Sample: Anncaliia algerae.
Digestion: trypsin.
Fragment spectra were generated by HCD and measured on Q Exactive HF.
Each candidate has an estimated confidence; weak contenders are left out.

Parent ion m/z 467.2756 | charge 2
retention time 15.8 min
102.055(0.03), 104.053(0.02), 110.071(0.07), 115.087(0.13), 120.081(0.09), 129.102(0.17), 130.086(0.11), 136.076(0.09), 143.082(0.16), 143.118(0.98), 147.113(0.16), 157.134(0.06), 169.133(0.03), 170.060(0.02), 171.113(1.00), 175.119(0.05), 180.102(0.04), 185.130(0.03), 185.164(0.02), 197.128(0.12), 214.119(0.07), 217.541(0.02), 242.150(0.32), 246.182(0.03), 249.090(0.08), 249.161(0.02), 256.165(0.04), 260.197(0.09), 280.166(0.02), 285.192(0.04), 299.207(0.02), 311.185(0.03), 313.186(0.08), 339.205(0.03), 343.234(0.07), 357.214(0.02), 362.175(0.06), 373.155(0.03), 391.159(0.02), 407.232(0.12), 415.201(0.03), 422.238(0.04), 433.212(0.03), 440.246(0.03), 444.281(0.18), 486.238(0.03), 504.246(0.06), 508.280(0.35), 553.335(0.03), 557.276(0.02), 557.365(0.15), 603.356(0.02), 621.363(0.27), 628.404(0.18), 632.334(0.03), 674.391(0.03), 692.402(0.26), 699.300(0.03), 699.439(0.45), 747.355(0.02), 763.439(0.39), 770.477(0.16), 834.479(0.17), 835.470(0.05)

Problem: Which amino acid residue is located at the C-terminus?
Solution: Lysine, written K.

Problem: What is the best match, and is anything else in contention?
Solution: VAAAITM[Oxidation]IK, probability 0.99

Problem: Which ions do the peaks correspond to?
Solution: 104.053 (immonium M), 115.087 (internal AA-CO), 129.102 (y1-H2O), 130.086 (y1-NH3), 143.082 (internal AA), 143.118 (a2), 147.113 (y1), 157.134 (internal AI-CO), 171.113 (b2), 185.130 (internal AI), 214.119 (internal AAA), 242.150 (b3), 249.090 (internal TM[Oxidation]), 256.165 (internal AAI), 260.197 (y2), 285.192 (a4), 311.185 (y5 2+), 313.186 (b4), 343.234 (y3-CH4SO), 357.214 (internal AAIT), 362.175 (internal ITM[Oxidation]), 407.232 (y3), 433.212 (internal AITM[Oxidation]), 444.281 (y4-CH4SO), 508.280 (y4), 557.365 (y5-CH4SO), 603.356 (y5-H2O), 621.363 (y5), 628.404 (y6-CH4SO), 674.391 (y6-H2O), 692.402 (y6), 699.439 (y7-CH4SO), 763.439 (y7), 770.477 (y8-CH4SO), 834.479 (y8)

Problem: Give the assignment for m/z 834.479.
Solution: m/z 834.479 corresponds to y8, i.e. the last 8 residues (AAAITMIK), charge 1+.

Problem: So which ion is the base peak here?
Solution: m/z 171.113 is assigned as b2, that is, the first 2 residues (VA), charge 1+.

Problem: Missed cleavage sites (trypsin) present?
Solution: No missed sites.